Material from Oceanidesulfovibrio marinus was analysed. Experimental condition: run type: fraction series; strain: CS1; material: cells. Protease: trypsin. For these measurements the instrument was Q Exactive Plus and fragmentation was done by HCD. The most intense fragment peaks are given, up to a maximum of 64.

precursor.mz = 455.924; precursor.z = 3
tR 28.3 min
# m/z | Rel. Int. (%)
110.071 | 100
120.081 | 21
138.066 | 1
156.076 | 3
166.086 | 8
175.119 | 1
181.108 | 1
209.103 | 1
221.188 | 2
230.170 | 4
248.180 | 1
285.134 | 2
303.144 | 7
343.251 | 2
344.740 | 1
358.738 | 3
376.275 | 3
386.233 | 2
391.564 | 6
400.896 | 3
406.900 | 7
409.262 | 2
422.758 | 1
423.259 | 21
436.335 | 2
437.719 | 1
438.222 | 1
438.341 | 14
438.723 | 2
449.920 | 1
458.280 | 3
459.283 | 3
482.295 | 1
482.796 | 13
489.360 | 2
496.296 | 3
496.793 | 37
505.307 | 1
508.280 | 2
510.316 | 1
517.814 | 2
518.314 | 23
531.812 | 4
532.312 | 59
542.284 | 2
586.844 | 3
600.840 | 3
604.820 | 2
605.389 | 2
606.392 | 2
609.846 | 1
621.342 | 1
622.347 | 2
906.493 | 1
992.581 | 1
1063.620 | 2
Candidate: (tmt)-K(tmt)EEFAHF (fairly high)
Modified residues: a TMT 6/10/11-plex tag on the N-terminus and a TMT 6/10/11-plex tag on K1 | Monoisotopic mass: 1364.7494 Da | Matched intensity: 67% | Order not fixed by the main ion series: K1-E2
Fragment matches: imm H at 110.07, imm F at 120.08, y1 at 166.09, int. AH-CO at 181.11, int. AH at 209.10, whole tag at 230.17, y2-H2O at 285.13, y2 at 303.14, b2^2 at 358.74, b3^2 at 423.26, prec-H2O^3 at 449.92, b4^2 at 496.79, b5^2 at 532.31, b6^2 at 600.84, b4 at 992.58, b5 at 1063.62